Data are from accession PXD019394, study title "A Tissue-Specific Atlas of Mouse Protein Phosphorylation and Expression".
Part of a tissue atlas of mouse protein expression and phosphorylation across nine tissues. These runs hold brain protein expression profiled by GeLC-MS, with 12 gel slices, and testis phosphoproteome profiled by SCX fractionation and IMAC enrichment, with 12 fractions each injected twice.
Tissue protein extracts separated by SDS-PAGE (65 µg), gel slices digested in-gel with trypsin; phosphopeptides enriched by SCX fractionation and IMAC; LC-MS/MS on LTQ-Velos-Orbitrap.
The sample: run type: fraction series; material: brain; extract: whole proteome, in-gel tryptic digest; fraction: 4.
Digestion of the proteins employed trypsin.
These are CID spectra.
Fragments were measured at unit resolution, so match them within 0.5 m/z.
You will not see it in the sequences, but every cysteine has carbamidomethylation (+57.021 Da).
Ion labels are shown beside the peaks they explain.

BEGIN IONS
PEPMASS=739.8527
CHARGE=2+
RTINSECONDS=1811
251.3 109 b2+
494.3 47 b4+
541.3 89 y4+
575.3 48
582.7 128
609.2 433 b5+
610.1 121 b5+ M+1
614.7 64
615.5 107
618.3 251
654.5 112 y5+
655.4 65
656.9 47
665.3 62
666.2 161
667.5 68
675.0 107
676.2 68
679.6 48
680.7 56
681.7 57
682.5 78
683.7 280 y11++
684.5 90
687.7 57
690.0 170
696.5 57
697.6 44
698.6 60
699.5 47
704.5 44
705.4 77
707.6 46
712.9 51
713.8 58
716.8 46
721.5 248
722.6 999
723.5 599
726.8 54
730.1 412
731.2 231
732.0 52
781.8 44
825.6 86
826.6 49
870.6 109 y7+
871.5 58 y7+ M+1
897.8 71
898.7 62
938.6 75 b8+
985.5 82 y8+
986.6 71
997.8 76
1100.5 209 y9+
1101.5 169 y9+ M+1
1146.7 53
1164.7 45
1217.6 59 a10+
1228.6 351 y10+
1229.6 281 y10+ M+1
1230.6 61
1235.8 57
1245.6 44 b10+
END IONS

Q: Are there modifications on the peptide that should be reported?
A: No reportable modification.

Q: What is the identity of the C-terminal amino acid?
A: Lysine, K.

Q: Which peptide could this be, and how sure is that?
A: LHKDDTDICFSK
Chance of being right: 99%

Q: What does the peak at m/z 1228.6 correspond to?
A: You are looking at y10+ at m/z 1228.6, which corresponds to the last 10 residues (KDDTDICFSK), charge 1+.

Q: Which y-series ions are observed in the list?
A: y4, y5, y7, y8, y9, y10 and y11.

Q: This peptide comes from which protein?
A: Ras-specific guanine nucleotide-releasing factor 2 (Rasgrf2, P70392), residues 618 to 629.

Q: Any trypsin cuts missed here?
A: The number of missed sites is 1: after K3.